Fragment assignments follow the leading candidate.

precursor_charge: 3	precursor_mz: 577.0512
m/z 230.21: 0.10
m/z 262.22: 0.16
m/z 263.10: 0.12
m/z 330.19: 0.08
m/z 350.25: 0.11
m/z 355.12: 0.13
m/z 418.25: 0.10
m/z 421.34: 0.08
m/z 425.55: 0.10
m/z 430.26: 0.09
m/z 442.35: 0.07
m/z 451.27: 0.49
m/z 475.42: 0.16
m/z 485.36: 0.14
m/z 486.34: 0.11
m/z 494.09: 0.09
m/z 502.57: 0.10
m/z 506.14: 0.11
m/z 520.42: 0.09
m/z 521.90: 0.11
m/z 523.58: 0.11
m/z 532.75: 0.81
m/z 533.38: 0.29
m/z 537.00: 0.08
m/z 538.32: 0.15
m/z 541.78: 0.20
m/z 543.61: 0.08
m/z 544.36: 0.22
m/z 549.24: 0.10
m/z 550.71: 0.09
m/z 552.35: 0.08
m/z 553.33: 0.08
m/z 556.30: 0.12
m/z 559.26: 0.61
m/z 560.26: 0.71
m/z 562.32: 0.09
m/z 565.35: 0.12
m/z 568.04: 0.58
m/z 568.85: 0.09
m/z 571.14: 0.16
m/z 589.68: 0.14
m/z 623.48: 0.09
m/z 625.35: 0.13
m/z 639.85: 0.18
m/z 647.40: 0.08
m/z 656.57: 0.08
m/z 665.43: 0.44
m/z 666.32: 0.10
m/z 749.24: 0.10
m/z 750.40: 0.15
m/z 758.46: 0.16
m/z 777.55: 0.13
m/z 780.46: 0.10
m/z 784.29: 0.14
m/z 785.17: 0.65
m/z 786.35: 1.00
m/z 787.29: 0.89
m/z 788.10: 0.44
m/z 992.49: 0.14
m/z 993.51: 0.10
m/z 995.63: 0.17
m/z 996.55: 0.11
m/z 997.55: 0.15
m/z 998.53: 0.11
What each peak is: {"451.27": "y_1", "552.35": "y_2", "665.43": "y_3", "780.46": "y_4", "656.57": "y_6(2+)", "418.25": "b_1", "475.42": "b_3(2+)", "532.75": "b_4(2+)", "589.68": "b_5(2+)", "639.85": "b_6(2+)", "571.14": "p-H2O(3+)", "666.32": "y_3 isotope"}
Plausible peptides:
1) (tmtpro)-LK(tmtpro)VDLTK(tmtpro) (confidence 99%)
Molecular formula: C61[13C]21H144N12[15N]6O20
Calculated mass: 1728.1331 Da
Precursor mass error: -0.8 ppm
Protein match: Kinesin-like protein KIF2C (KIF2C, Q99661)
Protein's organism: Homo sapiens
Neutral mass: 1728.132 Da

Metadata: Species of origin: Homo sapiens. The study asks which host proteins associate with Zika virus subgenomic flaviviral RNA (sfRNA) during infection. HEK293 cells expressing a BoxB-tagged sfRNA or a control RNA motif together with the BASU biotin ligase were infected with Zika virus or mock-infected, and biotinylated proteins were captured on streptavidin and quantified by isobaric-labelled LC-MS/MS. The sample: strain: HEK293; material: streptavidin pulldown of cell lysate; extract: biotinylated proteins (BASU proximity labelling, streptavidin enrichment); mixed conditions: ZIKV sfRNA-BoxB or control RNA motif, Zika virus or mock infection. Proteolytic enzyme: trypsin. Mass spectrometer Q Exactive HF, fragmentation CID. Fragment masses are of low resolution, good to about 0.5 m/z.